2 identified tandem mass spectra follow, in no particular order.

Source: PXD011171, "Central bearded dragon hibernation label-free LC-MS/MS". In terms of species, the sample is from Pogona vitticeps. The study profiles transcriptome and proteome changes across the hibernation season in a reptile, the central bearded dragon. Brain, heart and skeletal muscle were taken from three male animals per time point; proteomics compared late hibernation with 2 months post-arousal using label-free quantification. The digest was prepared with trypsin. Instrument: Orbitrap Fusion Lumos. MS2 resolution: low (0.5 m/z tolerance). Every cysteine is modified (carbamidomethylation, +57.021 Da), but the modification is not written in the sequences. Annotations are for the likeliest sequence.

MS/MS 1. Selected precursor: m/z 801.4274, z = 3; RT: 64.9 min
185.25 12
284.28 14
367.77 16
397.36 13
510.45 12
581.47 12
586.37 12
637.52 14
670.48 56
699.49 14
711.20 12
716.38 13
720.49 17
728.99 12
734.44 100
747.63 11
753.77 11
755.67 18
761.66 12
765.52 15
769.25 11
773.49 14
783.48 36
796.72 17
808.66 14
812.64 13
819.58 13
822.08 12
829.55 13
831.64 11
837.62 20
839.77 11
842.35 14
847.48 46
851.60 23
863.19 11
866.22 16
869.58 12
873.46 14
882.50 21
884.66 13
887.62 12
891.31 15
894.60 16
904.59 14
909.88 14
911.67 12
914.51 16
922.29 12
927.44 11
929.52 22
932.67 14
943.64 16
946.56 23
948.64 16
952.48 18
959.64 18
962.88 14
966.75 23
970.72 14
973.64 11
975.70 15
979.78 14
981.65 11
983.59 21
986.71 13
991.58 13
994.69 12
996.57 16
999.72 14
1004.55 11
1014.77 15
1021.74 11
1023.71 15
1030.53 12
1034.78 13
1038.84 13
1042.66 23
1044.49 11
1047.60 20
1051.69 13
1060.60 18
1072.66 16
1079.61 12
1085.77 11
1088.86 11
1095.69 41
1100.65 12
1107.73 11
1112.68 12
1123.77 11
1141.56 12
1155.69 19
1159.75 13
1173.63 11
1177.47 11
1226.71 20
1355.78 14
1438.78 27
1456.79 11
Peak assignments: 734.44 is y6, 367.77 is y6^2, 847.48 is y7, 946.56 is y8, 1047.60 is y9, 783.48 is y13^2, 911.67 is y16^2, 185.25 is b2, 284.28 is b3, 397.36 is b4, 510.45 is b5, 581.47 is b6, 837.62 is b9, 966.75 is b10, 1095.69 is b11, 1226.71 is b12, 1355.78 is b13, 1456.79 is b14, 728.99 is b14^2, 991.58 is b19^2, 716.38 is y6-H2O, 929.52 is y8-NH3, 1030.53 is y9-NH3, 948.64 is b10-H2O, 1438.78 is b14-H2O
Call: ALVILAKGAEEMETVIPTDVM(+15.99)R
Probability correct: 99%
Other contenders: none close
Precursor error: +0.3 ppm | Protein match: protein deglycase (PARK7, A0A6J0U6X8) | Position in protein: 6-27

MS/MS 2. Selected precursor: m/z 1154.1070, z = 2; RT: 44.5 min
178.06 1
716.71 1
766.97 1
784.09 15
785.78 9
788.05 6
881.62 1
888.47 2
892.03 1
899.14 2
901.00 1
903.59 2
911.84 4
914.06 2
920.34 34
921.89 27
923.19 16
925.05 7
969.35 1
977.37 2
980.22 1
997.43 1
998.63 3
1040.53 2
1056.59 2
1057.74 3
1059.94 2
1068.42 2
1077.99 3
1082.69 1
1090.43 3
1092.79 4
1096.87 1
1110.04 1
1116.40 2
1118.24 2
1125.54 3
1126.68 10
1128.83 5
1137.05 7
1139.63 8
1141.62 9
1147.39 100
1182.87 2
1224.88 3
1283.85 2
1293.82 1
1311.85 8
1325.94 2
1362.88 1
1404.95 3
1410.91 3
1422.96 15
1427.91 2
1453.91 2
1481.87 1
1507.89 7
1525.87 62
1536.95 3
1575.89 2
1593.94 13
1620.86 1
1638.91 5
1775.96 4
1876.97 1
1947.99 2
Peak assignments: 1224.88 is y11, 1422.96 is y13, 1536.95 is y14, 1593.94 is y15, 1182.87 is b11, 1311.85 is b12, 1410.91 is b13, 1525.87 is b14, 1638.91 is b15, 1775.96 is b16, 1404.95 is y13-H2O, 1575.89 is y15-H2O, 1507.89 is b14-H2O
Call: EILDSRGNPTVEVDLHTAKGR
Probability correct: 99%
Other contenders: none close
Precursor error: +0.7 ppm | Protein match: Beta-enolase (ENO3, A0ABM5EJR9) | Position in protein: 10-30